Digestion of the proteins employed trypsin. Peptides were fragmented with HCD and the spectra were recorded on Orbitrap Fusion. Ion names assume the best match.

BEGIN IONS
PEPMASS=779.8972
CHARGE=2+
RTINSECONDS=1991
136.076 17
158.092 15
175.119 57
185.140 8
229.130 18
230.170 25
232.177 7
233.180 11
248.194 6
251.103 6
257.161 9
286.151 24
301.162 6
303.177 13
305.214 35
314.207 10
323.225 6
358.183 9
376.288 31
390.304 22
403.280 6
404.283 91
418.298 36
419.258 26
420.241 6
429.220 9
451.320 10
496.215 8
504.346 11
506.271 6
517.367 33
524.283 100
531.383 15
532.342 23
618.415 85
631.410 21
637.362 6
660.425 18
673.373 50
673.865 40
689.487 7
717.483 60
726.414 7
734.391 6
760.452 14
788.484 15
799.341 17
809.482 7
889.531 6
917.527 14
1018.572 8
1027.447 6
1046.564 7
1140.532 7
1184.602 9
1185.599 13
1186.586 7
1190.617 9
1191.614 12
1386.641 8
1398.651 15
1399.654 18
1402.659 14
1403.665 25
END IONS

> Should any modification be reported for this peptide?
Yes, this peptide has a TMTpro tag on the N-terminus and carbamidomethylation on C5.

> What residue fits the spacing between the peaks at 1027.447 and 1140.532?
A residue mass of 113.084, that of leucine or isoleucine (L/I), matches the observed gap of 113.085.

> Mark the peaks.
175.119: y1; 524.283: y4; 799.341: y6; 1027.447: y8; 1140.532: y9; 419.258: b1; 532.342: b2; 631.410: b3; 760.452: b4; 158.092: y1-NH3; 257.161: y2-NH3; 506.271: y4-H2O; 504.346: a2; 136.076: immonium Y; 305.214: cleaved tag

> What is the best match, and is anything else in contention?
1) [TMTpro]-NIVEC[Carbamidomethyl]DSYVR (very strong, 99%)